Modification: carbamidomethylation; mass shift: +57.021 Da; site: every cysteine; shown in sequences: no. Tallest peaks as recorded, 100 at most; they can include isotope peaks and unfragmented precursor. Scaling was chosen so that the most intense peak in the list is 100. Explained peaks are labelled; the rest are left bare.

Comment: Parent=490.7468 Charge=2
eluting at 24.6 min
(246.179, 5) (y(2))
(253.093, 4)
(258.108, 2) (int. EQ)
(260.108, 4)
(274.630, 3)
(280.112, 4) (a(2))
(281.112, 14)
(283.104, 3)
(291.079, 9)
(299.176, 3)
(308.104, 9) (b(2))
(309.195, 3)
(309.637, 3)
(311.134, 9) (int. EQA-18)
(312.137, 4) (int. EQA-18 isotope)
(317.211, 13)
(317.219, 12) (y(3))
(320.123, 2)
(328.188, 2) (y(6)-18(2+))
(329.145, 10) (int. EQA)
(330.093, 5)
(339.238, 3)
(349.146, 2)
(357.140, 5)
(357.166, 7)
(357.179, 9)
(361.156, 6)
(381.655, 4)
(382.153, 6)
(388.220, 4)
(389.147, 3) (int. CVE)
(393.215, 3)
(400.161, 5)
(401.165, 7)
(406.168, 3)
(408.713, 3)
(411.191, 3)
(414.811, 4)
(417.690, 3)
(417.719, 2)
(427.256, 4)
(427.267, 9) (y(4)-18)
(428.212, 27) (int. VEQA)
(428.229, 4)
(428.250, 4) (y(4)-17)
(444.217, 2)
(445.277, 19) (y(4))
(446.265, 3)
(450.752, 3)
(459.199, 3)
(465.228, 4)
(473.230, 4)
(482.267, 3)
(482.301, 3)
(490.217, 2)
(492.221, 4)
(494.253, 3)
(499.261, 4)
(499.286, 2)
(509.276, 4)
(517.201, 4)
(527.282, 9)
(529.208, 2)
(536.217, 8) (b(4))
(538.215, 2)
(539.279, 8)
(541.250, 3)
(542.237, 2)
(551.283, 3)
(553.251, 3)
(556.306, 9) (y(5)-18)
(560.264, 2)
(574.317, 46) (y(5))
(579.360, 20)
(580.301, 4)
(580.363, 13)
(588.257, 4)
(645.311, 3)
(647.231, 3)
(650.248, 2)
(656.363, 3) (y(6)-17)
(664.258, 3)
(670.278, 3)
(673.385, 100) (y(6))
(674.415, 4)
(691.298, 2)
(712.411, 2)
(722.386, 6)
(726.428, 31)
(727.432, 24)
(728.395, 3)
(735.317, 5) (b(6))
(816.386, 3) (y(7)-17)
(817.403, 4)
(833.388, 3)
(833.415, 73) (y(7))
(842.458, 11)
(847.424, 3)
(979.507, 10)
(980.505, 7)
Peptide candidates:
1. FCVEQAVK (99%)
Calculated mass: 979.4797 Da; Explained intensity: 48%; Bonds covered: 6 of 7; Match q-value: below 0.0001; From protein: Aspartyl/glutamyl-tRNA(Asn/Gln) amidotransferase subunit B (gatB, Q9A5L1); Residues: 66-73; Residues whose order the peaks leave open: V7-K8

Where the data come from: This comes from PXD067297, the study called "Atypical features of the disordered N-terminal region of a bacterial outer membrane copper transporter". The sample under study is from Caulobacter vibrioides NA1000. Conditions of this sample: strain: NA1000; medium: PYE. Proteins were digested with trypsin. Instrument for these spectra: timsTOF Pro.